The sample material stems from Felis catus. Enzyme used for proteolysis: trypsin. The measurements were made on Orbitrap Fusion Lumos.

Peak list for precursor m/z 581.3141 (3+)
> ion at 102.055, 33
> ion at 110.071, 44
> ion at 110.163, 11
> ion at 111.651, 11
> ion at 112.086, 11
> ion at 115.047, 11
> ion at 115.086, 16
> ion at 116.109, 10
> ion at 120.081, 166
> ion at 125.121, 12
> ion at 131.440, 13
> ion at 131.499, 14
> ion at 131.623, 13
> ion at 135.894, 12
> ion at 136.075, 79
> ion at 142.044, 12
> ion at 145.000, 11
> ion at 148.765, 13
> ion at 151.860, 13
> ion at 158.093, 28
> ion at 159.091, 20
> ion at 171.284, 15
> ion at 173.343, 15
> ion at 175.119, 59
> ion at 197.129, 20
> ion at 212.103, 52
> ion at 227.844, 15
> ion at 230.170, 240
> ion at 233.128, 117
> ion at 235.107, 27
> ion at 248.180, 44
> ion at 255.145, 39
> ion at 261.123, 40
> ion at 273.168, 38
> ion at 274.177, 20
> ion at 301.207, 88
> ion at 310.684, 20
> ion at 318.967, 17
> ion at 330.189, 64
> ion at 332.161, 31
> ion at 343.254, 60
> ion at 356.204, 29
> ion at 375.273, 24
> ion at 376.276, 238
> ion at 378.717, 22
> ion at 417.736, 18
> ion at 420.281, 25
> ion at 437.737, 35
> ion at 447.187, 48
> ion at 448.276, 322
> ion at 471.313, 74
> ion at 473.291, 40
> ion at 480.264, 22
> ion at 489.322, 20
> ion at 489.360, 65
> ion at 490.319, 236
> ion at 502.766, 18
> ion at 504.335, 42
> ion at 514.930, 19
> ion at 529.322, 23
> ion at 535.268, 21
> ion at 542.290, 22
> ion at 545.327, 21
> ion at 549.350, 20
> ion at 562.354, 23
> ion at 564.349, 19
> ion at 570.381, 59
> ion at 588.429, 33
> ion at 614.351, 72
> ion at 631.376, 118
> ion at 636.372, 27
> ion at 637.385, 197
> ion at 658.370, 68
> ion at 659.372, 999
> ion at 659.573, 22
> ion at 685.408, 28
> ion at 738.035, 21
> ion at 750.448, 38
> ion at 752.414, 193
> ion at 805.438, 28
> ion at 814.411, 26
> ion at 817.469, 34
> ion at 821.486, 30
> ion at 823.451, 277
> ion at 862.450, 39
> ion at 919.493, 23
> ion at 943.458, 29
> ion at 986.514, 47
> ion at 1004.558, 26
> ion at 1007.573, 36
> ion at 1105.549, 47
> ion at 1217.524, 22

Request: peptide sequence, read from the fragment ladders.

Charge 3+ and m/z 581.3141 put the neutral mass of the precursor at 1740.920 Da.

The y-ion series, read from the C-terminus, with a start of 19.018 (water plus a proton):
y1 376.276: +357.258 = K(+229.16)
y2 490.319: +114.043 = N
y3 637.385: +147.066 = F
y4 752.414: +115.029 = D
y5 823.451: +71.037 = A
y6 986.514: +163.063 = Y
Spacing between the final y ion and MH+: 755.41 = a stretch that the mass alone does not identify

From the N-terminus, the b series, with one proton (1.007) as its origin:
b1 301.207: +300.200 = A with the terminal +229.16
b2 448.276: +147.069 = F
b3 545.327: +97.051 = P
b4 659.372: +114.045 = N
b6 919.493: +260.121 = a gap that may be L/I + M(+15.99), or P + Y (this step gives no order)
b8 1105.549: +186.056 = a gap that may be A + D, or E + G (this step gives no order)
Taking water and the last b ion from MH+ leaves 618.37 = a stretch that the mass alone does not identify

Across the two ladders, b 659.372 to the complement of y 986.514: 97.05 = P

The peptide matched here is [TMT6plex]-AFPNPYADFNK[TMT6plex]; its mass is calculated as 1740.924 Da.

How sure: 99%
What each peak is: imm F (120.081) | imm Y (136.075) | int. PN (212.103) | intact tag (230.170) | int. PY-CO (233.128) | int. YA (235.107) | int. PY (261.123) | b1 (301.207) | y3-NH3(2+) (310.684) | int. PYA (332.161) | y1 (376.276) | a2 (420.281) | int. PYAD (447.187) | b2 (448.276) | y2-NH3 (473.291) | y2 (490.319) | y7(2+) (542.290) | b3 (545.327) | a4 (631.376) | y3 (637.385) | b4 (659.372) | y4 (752.414) | y5-H2O (805.438) | y5 (823.451) | b6 (919.493) | y6 (986.514) | b8 (1105.549)